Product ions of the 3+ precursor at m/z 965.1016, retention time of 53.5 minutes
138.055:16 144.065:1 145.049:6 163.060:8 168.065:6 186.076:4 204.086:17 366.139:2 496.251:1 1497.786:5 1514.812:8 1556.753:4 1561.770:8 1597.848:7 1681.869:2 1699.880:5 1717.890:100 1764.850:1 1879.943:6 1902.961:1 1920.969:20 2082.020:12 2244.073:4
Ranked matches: unknown
Observed mass: 2892.283 Da

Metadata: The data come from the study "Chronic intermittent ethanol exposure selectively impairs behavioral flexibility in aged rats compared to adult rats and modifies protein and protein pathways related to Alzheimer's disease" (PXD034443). Source organism: Rattus norvegicus. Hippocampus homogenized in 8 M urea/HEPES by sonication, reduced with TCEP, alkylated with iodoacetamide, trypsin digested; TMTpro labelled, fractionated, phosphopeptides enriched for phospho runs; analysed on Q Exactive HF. Conditions of this sample: material: hippocampus; time: young adult (8 weeks old at start); tmt mix: ethanol gavage and water gavage rats; fraction: 24. The peptides result from digestion with trypsin. Spectra were acquired on Q Exactive HF.